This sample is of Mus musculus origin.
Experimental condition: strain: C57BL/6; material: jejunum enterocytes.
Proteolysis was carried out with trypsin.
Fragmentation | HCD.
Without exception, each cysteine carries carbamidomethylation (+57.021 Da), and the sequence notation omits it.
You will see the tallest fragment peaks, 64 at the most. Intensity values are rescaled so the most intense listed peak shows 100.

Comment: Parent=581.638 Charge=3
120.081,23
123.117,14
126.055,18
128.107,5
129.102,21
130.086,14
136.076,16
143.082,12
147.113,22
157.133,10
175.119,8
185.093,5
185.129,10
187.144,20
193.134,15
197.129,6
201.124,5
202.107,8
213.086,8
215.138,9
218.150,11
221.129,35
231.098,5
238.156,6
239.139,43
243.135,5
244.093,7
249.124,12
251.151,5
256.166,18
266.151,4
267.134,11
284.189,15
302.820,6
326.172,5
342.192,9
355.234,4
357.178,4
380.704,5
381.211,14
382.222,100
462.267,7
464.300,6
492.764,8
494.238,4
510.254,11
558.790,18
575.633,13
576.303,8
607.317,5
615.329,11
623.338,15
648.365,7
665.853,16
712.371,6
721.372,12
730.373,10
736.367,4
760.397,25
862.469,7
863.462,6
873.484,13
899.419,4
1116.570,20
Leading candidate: (+42.01)-QLETIDQLHLEYAK (0.75)
Peak annotations:
129.102,y1-H2O
130.086,y1-NH3
136.076,imm. Y
143.082,a1
147.113,y1
201.124,y2-NH3
218.150,y2
256.166,a2
266.151,b2-H2O
267.134,b2-NH3
357.178,int(IDQ)
380.704,y6++
381.211,y3
492.764,y8-NH3++
494.238,int(DQLH)
510.254,y4
558.790,y9++
575.633,parent-H2O+++
615.329,y10++
623.338,y5
665.853,y11++
721.372,y12-H2O++
730.373,y12++
760.397,y6
873.484,y7
1116.570,y9